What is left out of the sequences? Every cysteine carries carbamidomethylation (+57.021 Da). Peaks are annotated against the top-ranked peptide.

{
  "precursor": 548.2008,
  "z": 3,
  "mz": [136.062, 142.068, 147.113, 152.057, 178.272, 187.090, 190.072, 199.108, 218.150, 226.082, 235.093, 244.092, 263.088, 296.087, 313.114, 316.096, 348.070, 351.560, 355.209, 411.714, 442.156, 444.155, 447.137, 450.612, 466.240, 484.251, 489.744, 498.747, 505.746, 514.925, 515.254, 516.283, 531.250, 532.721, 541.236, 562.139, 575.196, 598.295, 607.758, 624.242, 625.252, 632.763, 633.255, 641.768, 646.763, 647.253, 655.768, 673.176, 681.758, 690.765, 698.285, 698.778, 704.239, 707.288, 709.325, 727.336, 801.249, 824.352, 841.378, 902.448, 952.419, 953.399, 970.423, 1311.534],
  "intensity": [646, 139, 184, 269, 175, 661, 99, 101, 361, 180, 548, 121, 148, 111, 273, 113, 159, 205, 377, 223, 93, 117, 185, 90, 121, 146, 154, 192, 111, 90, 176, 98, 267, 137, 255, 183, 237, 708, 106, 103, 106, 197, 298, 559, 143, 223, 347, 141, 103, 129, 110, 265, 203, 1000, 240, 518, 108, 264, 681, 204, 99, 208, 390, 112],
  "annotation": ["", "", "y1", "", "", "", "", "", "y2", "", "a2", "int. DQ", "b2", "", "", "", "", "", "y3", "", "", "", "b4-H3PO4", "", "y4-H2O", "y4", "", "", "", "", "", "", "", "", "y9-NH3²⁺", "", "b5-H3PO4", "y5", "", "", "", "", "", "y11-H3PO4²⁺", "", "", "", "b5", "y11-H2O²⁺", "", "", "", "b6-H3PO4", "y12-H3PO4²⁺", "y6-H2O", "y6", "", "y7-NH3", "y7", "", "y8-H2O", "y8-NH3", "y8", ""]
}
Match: MMS(+79.97)DQENENEHAK
Estimated confidence: near certain
Molecular formula: C60H96N19O29PS2 | Calculated monoisotopic mass: 1641.5800 Da | Matched intensity: 51% | Bond coverage: 9 of 12 | Observed mass: 1641.581 Da | Order not shown by the fragments: S3-Q5

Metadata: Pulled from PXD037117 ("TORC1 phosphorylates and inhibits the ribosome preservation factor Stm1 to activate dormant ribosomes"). Species in the dataset: Saccharomyces cerevisiae and Homo sapiens. MS used: Orbitrap Fusion Lumos.